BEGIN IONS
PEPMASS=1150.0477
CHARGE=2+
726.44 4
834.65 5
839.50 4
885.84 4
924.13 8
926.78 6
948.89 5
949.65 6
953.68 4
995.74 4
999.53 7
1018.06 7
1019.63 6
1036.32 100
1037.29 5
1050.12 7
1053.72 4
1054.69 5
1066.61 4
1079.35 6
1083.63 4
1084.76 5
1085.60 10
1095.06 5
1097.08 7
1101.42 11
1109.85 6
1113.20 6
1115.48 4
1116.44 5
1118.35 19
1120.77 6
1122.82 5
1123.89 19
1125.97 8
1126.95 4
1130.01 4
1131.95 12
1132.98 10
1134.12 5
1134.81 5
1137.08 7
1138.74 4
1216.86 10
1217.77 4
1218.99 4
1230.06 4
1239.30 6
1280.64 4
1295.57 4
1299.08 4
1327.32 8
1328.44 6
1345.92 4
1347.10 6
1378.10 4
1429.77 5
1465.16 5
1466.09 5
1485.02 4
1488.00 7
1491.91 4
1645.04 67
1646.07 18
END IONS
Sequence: EVPESLPSDEAPVDSTVGVEDK
Confidence: 90%
Molecular formula: C97H155N23O41 | Monoisotopic mass: 2298.0751 Da | Error: +2.5 ppm | Bonds covered: 8 of 21 | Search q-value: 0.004 | From protein: Uncharacterized protein (SELMODRAFT_443333, D8S0I6) | Protein's organism: Selaginella moellendorffii | Order taken from the database: P3-L6, P7-S8, A11-V13, S15-K22
Ions assigned:
y8 834.65
b8 839.50
a9 926.78
y9 949.65
y20 2+ 1036.32
b10 1083.63
y21 2+ 1085.60
y12 1216.86
y12 isotope 1217.77
y13 1345.92
y16 1645.04
y16 isotope 1646.07

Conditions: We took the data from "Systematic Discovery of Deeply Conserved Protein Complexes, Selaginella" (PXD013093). The sample analysed here came from Selaginella moellendorffii. Protease used: trypsin. The instrument was Orbitrap Fusion Lumos. Low-resolution MS/MS; allow 0.5 m/z on fragment masses.